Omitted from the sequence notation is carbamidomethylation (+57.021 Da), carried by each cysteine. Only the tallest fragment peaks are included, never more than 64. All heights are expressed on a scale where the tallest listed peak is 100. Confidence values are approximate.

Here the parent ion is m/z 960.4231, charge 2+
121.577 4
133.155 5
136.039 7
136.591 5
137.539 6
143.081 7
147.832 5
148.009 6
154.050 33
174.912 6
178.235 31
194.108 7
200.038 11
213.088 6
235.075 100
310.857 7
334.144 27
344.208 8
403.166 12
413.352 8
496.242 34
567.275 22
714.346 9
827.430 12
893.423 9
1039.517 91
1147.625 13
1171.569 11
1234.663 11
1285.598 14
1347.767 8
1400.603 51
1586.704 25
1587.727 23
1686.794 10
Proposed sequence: SM(ox)VSVDDMPDLFASFDK (confidence 0.99)
Formula: C83H126N18O30S2
Mass error: -0.6 ppm
Intensity explained: 60%
Observed mass: 1918.832 Da
Order not shown by the fragments: S1-M2, S4-V5, D6-M8, P9-D10, S14-K17
Fragment ions: 213.088 PD internal; 235.075 b2; 334.144 b3; 403.166 b4-H2O; 496.242 y4; 567.275 y5; 714.346 y6; 827.430 y7; 1039.517 y9; 1400.603 y12; 1586.704 y14

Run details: The study covers Spodoptera frugiperda and Trichoplusia ni. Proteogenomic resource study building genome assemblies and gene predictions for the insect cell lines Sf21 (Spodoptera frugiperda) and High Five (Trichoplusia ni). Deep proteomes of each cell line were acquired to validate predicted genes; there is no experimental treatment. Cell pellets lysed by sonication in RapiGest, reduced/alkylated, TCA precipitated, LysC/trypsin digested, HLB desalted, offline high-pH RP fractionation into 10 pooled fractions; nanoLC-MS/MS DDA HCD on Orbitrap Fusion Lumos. Sample conditions: strain: High Five; material: cells; extract: tryptic peptides, high pH reversed-phase prefractionated; method: MaxQuant Andromeda peak list, HCD FTMS. Digestion was done with trypsin. Charge deconvolution was applied to those fragments whose charge was readable.